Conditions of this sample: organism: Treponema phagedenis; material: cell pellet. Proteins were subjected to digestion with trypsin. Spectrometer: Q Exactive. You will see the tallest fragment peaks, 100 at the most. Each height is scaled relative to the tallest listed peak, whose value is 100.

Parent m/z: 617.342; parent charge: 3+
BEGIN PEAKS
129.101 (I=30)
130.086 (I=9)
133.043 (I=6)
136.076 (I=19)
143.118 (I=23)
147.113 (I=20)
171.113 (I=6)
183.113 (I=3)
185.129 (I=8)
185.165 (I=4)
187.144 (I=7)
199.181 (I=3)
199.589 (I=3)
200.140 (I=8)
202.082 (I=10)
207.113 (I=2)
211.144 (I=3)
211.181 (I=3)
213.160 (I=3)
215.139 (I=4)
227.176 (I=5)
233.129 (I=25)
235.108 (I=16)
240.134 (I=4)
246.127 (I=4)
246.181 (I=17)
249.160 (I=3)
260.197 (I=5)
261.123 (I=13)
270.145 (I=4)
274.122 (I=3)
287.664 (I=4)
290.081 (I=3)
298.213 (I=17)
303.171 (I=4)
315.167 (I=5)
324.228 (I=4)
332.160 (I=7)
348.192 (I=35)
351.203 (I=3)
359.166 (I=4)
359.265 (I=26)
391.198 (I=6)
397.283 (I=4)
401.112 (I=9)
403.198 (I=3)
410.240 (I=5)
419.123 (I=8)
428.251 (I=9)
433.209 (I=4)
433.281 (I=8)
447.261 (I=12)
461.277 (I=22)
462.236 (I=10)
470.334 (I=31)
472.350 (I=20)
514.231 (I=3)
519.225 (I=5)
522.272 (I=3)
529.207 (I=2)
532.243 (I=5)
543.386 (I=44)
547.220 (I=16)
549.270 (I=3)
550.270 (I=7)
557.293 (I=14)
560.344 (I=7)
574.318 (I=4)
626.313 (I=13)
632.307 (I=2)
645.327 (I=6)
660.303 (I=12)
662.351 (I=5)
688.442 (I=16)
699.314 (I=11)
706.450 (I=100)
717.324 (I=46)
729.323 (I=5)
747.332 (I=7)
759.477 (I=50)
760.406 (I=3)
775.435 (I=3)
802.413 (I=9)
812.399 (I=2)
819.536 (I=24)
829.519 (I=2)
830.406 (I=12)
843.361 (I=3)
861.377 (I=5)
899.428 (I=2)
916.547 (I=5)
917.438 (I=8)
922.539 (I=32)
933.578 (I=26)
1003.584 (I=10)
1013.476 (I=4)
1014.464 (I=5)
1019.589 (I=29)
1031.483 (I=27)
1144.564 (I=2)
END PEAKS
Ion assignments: y1 +K at 147.113; y2 +V at 246.181; y3 +L at 359.265; y4 +I at 472.350; y5 +A at 543.386; y6 +Y at 706.450; y7 +I at 819.536; y8 +N at 933.578; b2 +GI at 171.113; b4 +KE at 428.251; b5 +E at 557.293; b6 +C(cam) at 717.324; b6 2+ at 359.166; b7 +L at 830.406; b8 +S at 917.438; b9 +N at 1031.483; b10 +I at 1144.564; y1-H2O at 129.101; y1-NH3 at 130.086; y8-NH3 at 916.547; y9-NH3 at 1003.584; b4-H2O at 410.240; b5-H2O 2+ at 270.145; b6-H2O at 699.314; b7-H2O at 812.399; b8-H2O at 899.428; b9-H2O at 1013.476; b9-NH3 at 1014.464; a2 at 143.118; a7 at 802.413; internal AI at 185.129; internal LV-CO at 185.165; internal IL-CO at 199.181; internal SN at 202.082; internal YA-CO at 207.113; internal LV at 213.160; internal IL at 227.176; internal YA at 235.108; internal C(cam)L-CO at 246.127; internal C(cam)L at 274.122; internal EC(cam) at 290.081; internal AIL at 298.213; internal LSN at 315.167; internal IYA at 348.192; internal NIY at 391.198; internal AILV at 397.283; internal EEC(cam)-H2O at 401.112; internal EEC(cam) at 419.123; internal IYAI at 461.277; internal NIYA at 462.236; internal KEEC(cam) at 547.220; Imm-C(cam) at 133.043; Imm-Y at 136.076
Peptide call: GIKEEC(cam)LSNIYAILVK
Certainty: 0.99
Mods: carbamidomethylation on C6
Theoretical neutral mass: 1849.0019 Da
Intensity explained: 65%
Bonds covered: 13 of 15
Neutral mass: 1849.004 Da
Probably co-isolated: LTPYAAFPLLK [z=2] - b2 at 215.139; y2 at 260.197; y4 at 470.334; y6 at 688.442; y7 at 759.477; y8 at 922.539; y9 at 1019.589